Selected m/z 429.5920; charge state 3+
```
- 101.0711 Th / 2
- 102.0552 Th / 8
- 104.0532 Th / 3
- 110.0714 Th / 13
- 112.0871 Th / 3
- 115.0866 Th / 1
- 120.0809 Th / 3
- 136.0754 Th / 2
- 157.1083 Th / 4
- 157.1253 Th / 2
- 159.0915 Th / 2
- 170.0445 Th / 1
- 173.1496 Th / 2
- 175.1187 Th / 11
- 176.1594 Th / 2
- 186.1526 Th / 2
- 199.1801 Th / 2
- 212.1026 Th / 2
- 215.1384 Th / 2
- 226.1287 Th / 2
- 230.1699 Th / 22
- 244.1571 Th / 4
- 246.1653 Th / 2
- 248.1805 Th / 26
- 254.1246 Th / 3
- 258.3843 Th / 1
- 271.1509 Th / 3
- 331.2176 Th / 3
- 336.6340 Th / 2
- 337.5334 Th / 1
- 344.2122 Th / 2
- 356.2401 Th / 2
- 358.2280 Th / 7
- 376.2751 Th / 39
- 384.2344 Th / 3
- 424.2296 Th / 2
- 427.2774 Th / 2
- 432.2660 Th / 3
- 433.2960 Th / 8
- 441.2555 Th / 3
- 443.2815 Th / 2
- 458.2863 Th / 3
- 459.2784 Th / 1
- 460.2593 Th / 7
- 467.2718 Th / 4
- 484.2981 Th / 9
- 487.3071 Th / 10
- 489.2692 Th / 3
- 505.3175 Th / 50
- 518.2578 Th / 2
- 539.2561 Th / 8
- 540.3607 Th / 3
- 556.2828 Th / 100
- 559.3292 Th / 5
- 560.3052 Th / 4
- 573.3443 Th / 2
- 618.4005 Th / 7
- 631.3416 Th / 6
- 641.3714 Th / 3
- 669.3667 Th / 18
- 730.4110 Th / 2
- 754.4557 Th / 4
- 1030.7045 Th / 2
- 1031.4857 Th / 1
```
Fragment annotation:
556.2828  b5
505.3175  y2
376.2751  y1
230.1699  tag ion
669.3667  b6
487.3071  y2-18
102.0552  imm(E)
539.2561  b5-17
618.4005  y3
244.1571  y2-18^2+
112.0871  imm(R-17)
441.2555  b4
271.1509  b2
384.2344  b3
254.1246  b2-17
641.3714  a6
356.2401  a3
424.2296  b4-17
Peptide matches:
1. RNLGDLLEK[TMT6plex] (near certain)
Calculated mass: 1285.7557 Da | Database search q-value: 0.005 | Protein match: Protein O-glucosyltransferase 3 (Poglut3, G5E897) | Position in protein: 414-422 | Residues whose order the peaks leave open: R1-N2

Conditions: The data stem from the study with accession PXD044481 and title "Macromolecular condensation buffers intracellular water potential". The sample was prepared from Mus musculus. Conditions of this sample: material: primary lung fibroblasts; tmt channels: control, hypoosmotic, hyperosmotic, low temperature, high temperature (duplicates) mixed in one run. Digestion enzyme: trypsin. Fragment spectra were generated by HCD and measured on Q Exactive.